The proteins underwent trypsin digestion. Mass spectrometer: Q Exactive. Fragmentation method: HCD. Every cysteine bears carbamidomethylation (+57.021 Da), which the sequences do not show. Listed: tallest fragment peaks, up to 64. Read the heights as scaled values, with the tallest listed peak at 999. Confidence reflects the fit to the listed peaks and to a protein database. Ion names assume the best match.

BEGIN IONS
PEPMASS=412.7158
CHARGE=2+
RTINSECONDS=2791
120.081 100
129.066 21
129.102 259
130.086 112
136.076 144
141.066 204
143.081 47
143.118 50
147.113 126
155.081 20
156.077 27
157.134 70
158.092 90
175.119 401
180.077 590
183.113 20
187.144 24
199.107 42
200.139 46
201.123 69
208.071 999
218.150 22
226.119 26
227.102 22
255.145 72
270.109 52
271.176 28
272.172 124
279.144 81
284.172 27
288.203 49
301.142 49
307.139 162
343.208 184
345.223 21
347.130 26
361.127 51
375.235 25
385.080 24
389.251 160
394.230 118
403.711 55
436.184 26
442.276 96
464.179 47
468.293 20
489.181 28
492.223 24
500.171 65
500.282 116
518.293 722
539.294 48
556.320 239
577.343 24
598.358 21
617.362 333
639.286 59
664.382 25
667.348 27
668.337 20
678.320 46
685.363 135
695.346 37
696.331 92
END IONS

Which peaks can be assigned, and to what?
175.119 y1 +R
272.172 y2 +P
343.208 y3 +A
442.276 y4 +V
556.320 y5 +N
685.363 y6 +E
158.092 y1-NH3
255.145 y2-NH3
539.294 y5-NH3
667.348 y6-H2O
668.337 y6-NH3
403.711 p-H2O++

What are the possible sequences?
(+42.01)-PENVAPR
Conf.: 99%

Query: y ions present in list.
y1, y2, y3, y4, y5 and y6.